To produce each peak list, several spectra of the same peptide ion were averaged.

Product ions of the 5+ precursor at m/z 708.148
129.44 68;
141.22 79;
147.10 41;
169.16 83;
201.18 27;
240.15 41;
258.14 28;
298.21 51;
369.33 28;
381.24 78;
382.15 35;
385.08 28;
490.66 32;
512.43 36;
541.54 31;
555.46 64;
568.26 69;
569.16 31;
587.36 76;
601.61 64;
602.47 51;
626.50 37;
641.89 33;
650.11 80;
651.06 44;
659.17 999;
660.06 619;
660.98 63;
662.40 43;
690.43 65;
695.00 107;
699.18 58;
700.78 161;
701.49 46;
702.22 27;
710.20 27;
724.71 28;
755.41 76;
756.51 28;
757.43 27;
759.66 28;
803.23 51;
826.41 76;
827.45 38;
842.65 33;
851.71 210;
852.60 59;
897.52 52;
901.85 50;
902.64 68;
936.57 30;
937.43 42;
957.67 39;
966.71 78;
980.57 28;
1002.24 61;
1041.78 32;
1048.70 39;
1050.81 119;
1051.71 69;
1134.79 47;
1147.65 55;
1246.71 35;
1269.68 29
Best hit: KEEAEPAAATEAAPAPAETPSEAAVVEEKKEEEK
Reliability: secure
Alternative assignments: none
Molecular formula: C150H242N38O60; Intensity explained: 48%; Bond coverage: 14 of 33
Peak annotations: y1 at 147.10, b2-H2O at 240.15, b5 at 587.36, y11(2+) at 659.17, y5 at 662.40, y12(2+) or y19-H2O(3+) at 695.00, y19(3+) at 700.78, b7 at 755.41, b7+i at 756.51, b8 at 826.41, b8+i at 827.45, y15(2+) at 851.71, b9 at 897.52, y17(2+) at 966.71, b10-H2O at 980.57, y8 at 1048.70, y19(2+) at 1050.81, y21(2+) at 1134.79, y9 at 1147.65, y10 at 1246.71, b13 at 1269.68

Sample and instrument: The origin of the sample is Zea mays. Fragment ions were generated by HCD. Fragment masses are of low resolution, good to about 0.5 m/z.